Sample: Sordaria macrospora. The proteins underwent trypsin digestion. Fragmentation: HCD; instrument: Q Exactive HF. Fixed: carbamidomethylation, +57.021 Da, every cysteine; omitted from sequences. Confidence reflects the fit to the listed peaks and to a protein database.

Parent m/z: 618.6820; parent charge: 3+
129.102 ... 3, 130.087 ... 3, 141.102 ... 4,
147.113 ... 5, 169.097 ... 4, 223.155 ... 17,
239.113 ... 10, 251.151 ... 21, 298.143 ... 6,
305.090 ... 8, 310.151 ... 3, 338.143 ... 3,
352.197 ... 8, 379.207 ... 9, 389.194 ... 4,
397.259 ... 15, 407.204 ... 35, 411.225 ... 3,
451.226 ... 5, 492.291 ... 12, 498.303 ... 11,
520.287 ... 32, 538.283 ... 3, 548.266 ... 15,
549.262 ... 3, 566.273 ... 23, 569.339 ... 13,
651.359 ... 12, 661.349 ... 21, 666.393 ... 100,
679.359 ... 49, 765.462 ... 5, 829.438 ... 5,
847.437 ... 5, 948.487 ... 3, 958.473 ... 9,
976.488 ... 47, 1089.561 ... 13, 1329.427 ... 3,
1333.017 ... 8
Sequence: EWLHLPAEIVPATHIK
Match confidence: 99%
PTMs: none
Elemental formula: C88H136N22O22
Calculated mass: 1853.0200 Da
Error: +2.3 ppm
Explained intensity: 88%
Backbone bonds with an ion: 10 of 15
Taxon: Sordaria macrospora
Marked peaks: 666.393 (y6+) | 679.359 (b5+) | 976.488 (b8+) | 407.204 (internal-PATH) | 520.287 (internal-PATHI) | 566.273 (b4+) | 251.151 (internal-LH) | 661.349 (b5-H2O+) | 223.155 (internal-LH-CO) | 548.266 (b4-H2O+) | 397.259 (y3+) | 1089.561 (b9+) | 569.339 (y5+) | 651.359 (a5+) | 498.303 (y4+) | 239.113 (internal-TH) | 958.473 (b8-H2O+) | 352.197 (internal-THI) | 847.437 (b7+) | 765.462 (y7+) | 829.438 (b7-H2O+) | 147.113 (y1+) | 169.097 (internal-PA) | 141.102 (internal-PA-CO) | 129.102 (y1-H2O+) | 130.087 (y1-NH3+) | 411.225 (internal-LPAE) | 310.151 (internal-ATH)